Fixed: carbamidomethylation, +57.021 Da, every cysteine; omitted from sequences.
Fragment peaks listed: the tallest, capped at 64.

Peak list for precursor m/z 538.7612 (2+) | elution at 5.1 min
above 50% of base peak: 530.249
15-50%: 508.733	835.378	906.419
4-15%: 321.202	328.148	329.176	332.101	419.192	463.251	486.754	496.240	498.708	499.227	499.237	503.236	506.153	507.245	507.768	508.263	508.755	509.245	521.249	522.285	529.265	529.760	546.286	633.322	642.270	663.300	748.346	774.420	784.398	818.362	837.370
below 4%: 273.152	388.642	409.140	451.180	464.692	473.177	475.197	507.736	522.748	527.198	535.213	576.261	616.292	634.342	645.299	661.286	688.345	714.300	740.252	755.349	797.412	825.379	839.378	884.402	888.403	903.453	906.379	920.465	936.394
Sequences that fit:
#1 (ac)-KASDSELER | weak, 55%
#2 K(ac)ASDSELER | very weak, 35%
Positional isomers that this scan does not fully resolve.
From protein: Plectin (PLEC, Q15149) | Protein positions: 2037-2045 | Precursor neutral mass: 1075.508 Da
Ion assignments (top candidate):
329.18  b3
529.27  y4-NH3
529.76  precursor-H2O^2
530.25  precursor-NH3^2
546.29  y4
616.29  y5-NH3
633.32  y5
642.27  b6-H2O
748.35  y6
755.35  b7-H2O
818.36  y7-NH3
835.38  y7
884.40  b8-H2O
888.40  y8-H2O
906.42  y8

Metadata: The sample comes from Homo sapiens. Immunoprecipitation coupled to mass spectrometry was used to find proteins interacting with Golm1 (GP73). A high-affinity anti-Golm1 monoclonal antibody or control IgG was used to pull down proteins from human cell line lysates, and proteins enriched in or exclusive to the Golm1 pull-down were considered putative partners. Enzyme: trypsin. The instrument was Bruker Daltonics timsTOF series.